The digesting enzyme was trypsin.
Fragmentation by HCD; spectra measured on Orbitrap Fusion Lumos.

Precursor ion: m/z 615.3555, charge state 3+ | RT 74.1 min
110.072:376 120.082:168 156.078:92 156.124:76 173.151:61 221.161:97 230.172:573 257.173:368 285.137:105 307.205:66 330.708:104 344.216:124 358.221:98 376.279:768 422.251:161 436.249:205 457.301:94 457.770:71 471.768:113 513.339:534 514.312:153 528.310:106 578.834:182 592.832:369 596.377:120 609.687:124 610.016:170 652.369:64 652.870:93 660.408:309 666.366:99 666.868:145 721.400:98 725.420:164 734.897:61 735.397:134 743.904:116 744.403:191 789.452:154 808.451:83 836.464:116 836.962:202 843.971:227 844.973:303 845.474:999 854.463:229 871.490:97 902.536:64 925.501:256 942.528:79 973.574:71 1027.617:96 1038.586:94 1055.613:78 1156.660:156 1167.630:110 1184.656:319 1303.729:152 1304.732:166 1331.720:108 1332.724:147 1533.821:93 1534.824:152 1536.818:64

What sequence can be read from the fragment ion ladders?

For the precursor at m/z 615.3555 in charge state 3+, the neutral mass is 1843.045 Da.

y ladder (C-terminus first), start = water + proton (19.018):
y1 376.279: +357.261 = K(+229.16)
y2 513.339: +137.060 = H
y3 660.408: +147.069 = F
y4 789.452: +129.044 = E
y5 902.536: +113.084 = L/I
y6 973.574: +71.038 = A
What remains between the final y ion and the whole peptide (MH+)? 870.48 = a gap, left open

For the b series, read from the N-terminus and start from a proton (1.007):
b1 344.216: +343.209 = N with the terminal +229.16
b2 457.301: +113.085 = L/I
b ion 871.490: +414.189 = a gap, left open
b ion 942.528: +71.038 = A
b ion 1055.613: +113.085 = L/I
b ion 1184.656: +129.043 = E
b ion 1331.720: +147.064 = F
From the last b ion to the whole peptide (MH+ - H2O): 494.32 = a gap that fits H + K(+229.16) (order open)

Result: [TMT6plex]-NL[414.189]ALEFHK[TMT6plex], incomplete where a mass is shown. Leu and Ile weigh the same, so both are written L.

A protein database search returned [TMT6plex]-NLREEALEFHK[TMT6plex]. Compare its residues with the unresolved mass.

REE weighs 414.186, for the gap of 414.189.
The whole peptide comes to 1843.036 Da, against 1843.045 measured.

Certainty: 0.99
Fragment ions: 110.072 Imm-H, 120.082 Imm-F, 230.172 tag ion, 257.173 y2²⁺, 285.137 int FH, 307.205 b3²⁺, 330.708 y3²⁺, 344.216 b1, 376.279 y1, 436.249 b5²⁺, 457.301 b2, 471.768 b6²⁺, 513.339 y2, 528.310 b7²⁺, 592.832 b8²⁺, 596.377 b3-NH3, 609.687 precursor-NH3³⁺, 610.016 precursor-NH3³⁺ 13C, 660.408 y3, 666.366 b9²⁺, 666.868 b9²⁺ 13C, 725.420 b4-NH3, 734.897 b10²⁺, 789.452 y4, 854.463 b5-NH3, 871.490 b5, 902.536 y5, 925.501 b6-NH3, 942.528 b6, 973.574 y6, 1027.617 a7, 1038.586 b7-NH3, 1055.613 b7, 1156.660 a8, 1167.630 b8-NH3, 1184.656 b8, 1303.729 a9, 1304.732 a9 13C, 1331.720 b9, 1332.724 b9 13C